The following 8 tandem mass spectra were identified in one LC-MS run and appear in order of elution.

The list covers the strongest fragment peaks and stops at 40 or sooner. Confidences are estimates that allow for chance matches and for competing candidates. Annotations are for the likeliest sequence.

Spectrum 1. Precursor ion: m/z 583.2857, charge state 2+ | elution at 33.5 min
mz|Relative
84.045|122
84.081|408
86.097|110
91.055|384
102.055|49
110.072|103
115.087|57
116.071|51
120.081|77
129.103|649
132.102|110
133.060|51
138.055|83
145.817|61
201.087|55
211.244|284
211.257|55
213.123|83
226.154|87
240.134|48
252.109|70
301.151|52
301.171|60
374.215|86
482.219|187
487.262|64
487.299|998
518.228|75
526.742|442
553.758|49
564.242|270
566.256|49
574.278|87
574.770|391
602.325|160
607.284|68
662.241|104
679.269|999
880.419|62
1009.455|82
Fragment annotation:
* 132.10 = y1 +L
* 487.30 = y4 +QRA
* 602.33 = y5 +D
* 880.42 = y7 +YD
* 1009.46 = y8 +E
* 564.24 = b4
* 679.27 = b5 +D
* 482.22 = b7++ +QR
* 662.24 = b5-NH3
* 574.28 = precursor-H2O++
* 574.77 = precursor-NH3++
* 84.05 = E-H2O immonium
* 86.10 = L/I immonium
* 102.06 = E immonium
Call: REYDDQRAL, 99%
PTMs: none
Monoisotopic mass: 1164.5523 Da
Intensity explained: 51%
Organism: Homo sapiens
Measured neutral mass: 1164.557 Da

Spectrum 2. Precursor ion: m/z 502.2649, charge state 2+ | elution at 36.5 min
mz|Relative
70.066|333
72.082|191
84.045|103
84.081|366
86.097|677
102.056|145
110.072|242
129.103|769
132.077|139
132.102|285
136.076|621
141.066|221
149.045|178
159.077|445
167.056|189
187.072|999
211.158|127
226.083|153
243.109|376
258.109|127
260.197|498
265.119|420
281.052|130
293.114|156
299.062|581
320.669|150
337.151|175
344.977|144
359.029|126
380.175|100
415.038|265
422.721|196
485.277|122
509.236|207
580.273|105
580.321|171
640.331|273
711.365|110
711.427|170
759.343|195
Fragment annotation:
* 132.10 = y1 +L
* 293.11 = b2 +YE
* 759.34 = b7
* 380.18 = b7++
* 265.12 = a2
* 84.05 = E-H2O immonium
* 84.08 = K-NH3 immonium
* 86.10 = L/I immonium
* 102.06 = E immonium
* 110.07 = H immonium
* 136.08 = Y immonium
Call: YEGKSGHIL, 90%
PTMs: none
Monoisotopic mass: 1002.5134 Da
Intensity explained: 30%
Organism: Homo sapiens
Measured neutral mass: 1002.515 Da

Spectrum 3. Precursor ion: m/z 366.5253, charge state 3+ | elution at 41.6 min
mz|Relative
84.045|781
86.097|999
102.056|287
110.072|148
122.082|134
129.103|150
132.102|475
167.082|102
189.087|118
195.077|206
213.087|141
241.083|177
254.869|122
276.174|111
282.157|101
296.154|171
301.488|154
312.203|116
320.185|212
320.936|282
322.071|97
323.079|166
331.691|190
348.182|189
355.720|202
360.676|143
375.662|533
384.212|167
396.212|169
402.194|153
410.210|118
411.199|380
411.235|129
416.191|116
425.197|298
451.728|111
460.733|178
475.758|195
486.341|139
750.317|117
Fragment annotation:
* 132.10 = y1 +L
* 486.34 = y4 +RVV
* 312.20 = y5++ +H
* 355.72 = y6++ +S
* 411.24 = y7-H2O++
* 475.76 = y8-H2O++
* 241.08 = b2-H2O
* 750.32 = b6-H2O
* 375.66 = b6-H2O++
* 425.20 = b7-H2O++
* 102.06 = a1
* 84.05 = E-H2O immonium
* 86.10 = L/I immonium
* 110.07 = H immonium
Call: EEESHRVVL, 99%
PTMs: none
Monoisotopic mass: 1096.5513 Da
Intensity explained: 52%
Organism: Homo sapiens
Measured neutral mass: 1096.554 Da

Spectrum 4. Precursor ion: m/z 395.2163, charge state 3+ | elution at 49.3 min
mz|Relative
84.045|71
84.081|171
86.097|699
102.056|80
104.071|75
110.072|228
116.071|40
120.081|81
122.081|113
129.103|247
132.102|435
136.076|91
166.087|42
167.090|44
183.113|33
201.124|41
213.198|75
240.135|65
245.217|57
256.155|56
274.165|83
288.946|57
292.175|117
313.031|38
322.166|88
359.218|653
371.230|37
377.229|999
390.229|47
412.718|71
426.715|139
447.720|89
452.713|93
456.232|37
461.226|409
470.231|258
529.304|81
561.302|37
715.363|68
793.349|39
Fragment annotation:
* 132.10 = y1 +L
* 371.23 = b3 +KEL
* 715.36 = b6 +ESQ
* 426.72 = b7++ +H
* 470.23 = b8++ +S
* 240.14 = b2-H2O
* 461.23 = b8-H2O++
* 84.05 = E-H2O immonium
* 84.08 = K-NH3 immonium
* 86.10 = L/I immonium
* 102.06 = E immonium
* 110.07 = H immonium
Call: KELESQHSIL, 99%
PTMs: none
Monoisotopic mass: 1182.6245 Da
Intensity explained: 43%
Organism: Homo sapiens
Measured neutral mass: 1182.627 Da

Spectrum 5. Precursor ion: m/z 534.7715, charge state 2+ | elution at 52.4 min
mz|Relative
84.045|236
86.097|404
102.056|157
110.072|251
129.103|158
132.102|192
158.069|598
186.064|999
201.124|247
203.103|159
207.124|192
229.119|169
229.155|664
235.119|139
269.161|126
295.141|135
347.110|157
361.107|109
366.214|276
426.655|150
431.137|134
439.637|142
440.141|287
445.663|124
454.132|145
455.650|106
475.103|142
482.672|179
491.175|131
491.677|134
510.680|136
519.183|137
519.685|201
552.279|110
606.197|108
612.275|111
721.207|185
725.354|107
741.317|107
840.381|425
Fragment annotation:
* 132.10 = y1 +L
* 229.16 = y2 +P
* 229.12 = b2 +VE
* 725.35 = b6
* 840.38 = b7 +D
* 201.12 = a2
* 84.05 = E-H2O immonium
* 86.10 = L/I immonium
* 102.06 = E immonium
Call: VEDRPQDPL, 95%
PTMs: none
Monoisotopic mass: 1067.5247 Da
Intensity explained: 30%
Organism: Homo sapiens
Measured neutral mass: 1067.528 Da

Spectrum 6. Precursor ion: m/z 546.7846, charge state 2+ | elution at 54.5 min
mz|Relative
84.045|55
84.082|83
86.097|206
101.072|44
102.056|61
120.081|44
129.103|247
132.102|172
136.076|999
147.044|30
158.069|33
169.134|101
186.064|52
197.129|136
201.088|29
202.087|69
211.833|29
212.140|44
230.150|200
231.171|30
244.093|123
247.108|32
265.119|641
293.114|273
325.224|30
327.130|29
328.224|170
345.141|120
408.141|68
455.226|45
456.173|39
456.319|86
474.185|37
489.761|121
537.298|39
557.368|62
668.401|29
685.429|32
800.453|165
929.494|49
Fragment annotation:
* 132.10 = y1 +L
* 231.17 = y2 +V
* 328.22 = y3 +P
* 456.32 = y4 +K
* 557.37 = y5 +T
* 685.43 = y6 +Q
* 800.45 = y7 +D
* 929.49 = y8 +E
* 293.11 = b2 +YE
* 408.14 = b3 +D
* 668.40 = y6-NH3
* 265.12 = a2
* 169.13 = int PV-CO
* 197.13 = int PV
* 212.14 = int TK-H2O
* 230.15 = int TK
* 244.09 = int DQ
* 325.22 = int KPV
* 327.13 = int DQT-H2O
* 345.14 = int DQT
* 474.19 = int EDQT
* 84.05 = E-H2O immonium
* 84.08 = K-NH3 immonium
* 86.10 = L/I immonium
* 101.07 = Q immonium
* 102.06 = E immonium
* 136.08 = Y immonium
Call: YEDQTKPVL, 99%
PTMs: none
Monoisotopic mass: 1091.5499 Da
Intensity explained: 83%
Organism: Homo sapiens
Measured neutral mass: 1091.555 Da

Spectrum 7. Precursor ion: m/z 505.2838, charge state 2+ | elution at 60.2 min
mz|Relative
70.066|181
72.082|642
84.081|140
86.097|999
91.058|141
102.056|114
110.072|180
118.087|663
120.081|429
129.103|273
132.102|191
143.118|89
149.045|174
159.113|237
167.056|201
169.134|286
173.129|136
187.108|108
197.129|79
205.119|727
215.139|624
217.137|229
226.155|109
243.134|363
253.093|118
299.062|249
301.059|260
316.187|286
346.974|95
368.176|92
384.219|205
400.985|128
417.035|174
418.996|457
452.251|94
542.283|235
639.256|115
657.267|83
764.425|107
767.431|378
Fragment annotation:
* 132.10 = y1 +L
* 316.19 = y3 +PS
* 542.28 = y5 +PE
* 767.43 = y7 +PK
* 384.22 = y7++
* 243.13 = b2 +LE
* 215.14 = a2
* 452.25 = int EPKP
* 70.07 = P immonium
* 84.08 = K-NH3 immonium
* 86.10 = L/I immonium
* 102.06 = E immonium
Call: LEPKPEPSL, 95%
PTMs: none
Monoisotopic mass: 1008.5492 Da
Intensity explained: 37%
Organism: Homo sapiens
Measured neutral mass: 1008.553 Da

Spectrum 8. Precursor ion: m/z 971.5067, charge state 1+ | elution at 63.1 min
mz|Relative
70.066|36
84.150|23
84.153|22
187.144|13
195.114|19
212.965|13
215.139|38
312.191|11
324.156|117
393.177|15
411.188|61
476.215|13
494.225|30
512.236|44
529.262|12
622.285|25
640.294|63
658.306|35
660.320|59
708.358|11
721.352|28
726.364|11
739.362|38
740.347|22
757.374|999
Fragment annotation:
* 660.32 = y6
* 757.37 = y7 +P
* 215.14 = b2 +TL
* 312.19 = b3 +P
* 726.36 = b7
* 739.36 = y7-H2O
* 740.35 = y7-NH3
* 708.36 = b7-H2O
* 187.14 = a2
* 195.11 = int PP
* 324.16 = int PPE
* 411.19 = int PPES
* 512.24 = int PPEST
* 640.29 = int PPESTQ
* 70.07 = P immonium
Call: TLPPESTQV, 90%
PTMs: none
Monoisotopic mass: 970.4971 Da
Intensity explained: 88%
Organism: Homo sapiens
Measured neutral mass: 970.499 Da

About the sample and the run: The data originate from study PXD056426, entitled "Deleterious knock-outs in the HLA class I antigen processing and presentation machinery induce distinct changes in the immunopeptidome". Sample species: Homo sapiens. Recorded for this sample: strain: HAP1; material: cultured cells; extract: HLA class I immunopeptides (W6/32 immunoprecipitation). The peptides were measured without protease digestion. The fragmentation method was HCD, and the measurements were made on Q Exactive HF.